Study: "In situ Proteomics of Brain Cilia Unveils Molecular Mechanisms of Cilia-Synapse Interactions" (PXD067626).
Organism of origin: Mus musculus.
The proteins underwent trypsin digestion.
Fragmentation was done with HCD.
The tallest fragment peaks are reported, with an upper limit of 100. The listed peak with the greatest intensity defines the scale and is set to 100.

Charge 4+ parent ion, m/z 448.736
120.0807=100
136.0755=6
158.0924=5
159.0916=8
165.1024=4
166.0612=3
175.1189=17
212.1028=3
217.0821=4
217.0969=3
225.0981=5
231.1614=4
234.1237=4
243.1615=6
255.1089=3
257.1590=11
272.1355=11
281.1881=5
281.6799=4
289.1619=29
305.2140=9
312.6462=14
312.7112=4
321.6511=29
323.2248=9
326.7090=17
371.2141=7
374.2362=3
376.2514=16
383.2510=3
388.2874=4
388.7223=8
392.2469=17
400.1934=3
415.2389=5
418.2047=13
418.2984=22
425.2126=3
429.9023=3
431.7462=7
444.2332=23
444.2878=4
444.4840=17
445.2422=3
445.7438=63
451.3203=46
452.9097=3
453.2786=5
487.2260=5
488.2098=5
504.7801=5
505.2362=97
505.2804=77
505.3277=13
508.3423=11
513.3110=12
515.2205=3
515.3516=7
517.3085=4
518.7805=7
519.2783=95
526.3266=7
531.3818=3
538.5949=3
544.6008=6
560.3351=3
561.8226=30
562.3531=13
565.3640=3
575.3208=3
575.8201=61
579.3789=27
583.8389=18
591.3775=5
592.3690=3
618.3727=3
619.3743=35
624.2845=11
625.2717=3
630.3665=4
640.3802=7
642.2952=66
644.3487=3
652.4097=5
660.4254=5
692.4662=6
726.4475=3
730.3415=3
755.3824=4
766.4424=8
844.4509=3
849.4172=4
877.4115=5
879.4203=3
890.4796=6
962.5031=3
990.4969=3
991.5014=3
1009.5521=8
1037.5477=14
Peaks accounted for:
m/z 175.1189: y1 +R
m/z 289.1619: y2 +N
m/z 418.2047: y3 +E
m/z 505.2362: y4 +S
m/z 642.2952: y5 +H
m/z 321.6511: y5++
m/z 755.3824: y6 +I
m/z 231.1614: b1++ +[TMTpro]-R
m/z 388.7223: b3++ +WE
m/z 890.4796: b4 +N
m/z 445.7438: b4++
m/z 1037.5477: b5 +F
m/z 519.2783: b5++
m/z 575.8201: b6++ +I
m/z 644.3487: b7++ +H
m/z 429.9023: b7+++
m/z 158.0924: y1-NH3
m/z 272.1355: y2-NH3
m/z 400.1934: y3-H2O
m/z 487.2260: y4-H2O
m/z 488.2098: y4-NH3
m/z 624.2845: y5-H2O
m/z 625.2717: y5-NH3
m/z 312.6462: y5-H2O++
m/z 630.3665: b2-NH3
m/z 1009.5521: a5
m/z 444.2332: parent-H2O++++
m/z 444.4840: parent-NH3++++
m/z 217.0821: internal SE
m/z 225.0981: internal HS
m/z 120.0807: imm F
m/z 159.0916: imm W
m/z 305.2140: intact tag
Candidates:
1. [TMTpro]-RWENFIHSENR | very strong, 99%
PTMs: a TMTpro tag on the N-terminus; Chemical formula: C73[13C]7H119N23[15N]2O22; Calculated monoisotopic mass: 1790.9137 Da; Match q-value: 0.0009; Residues the ladder does not order: W2-E3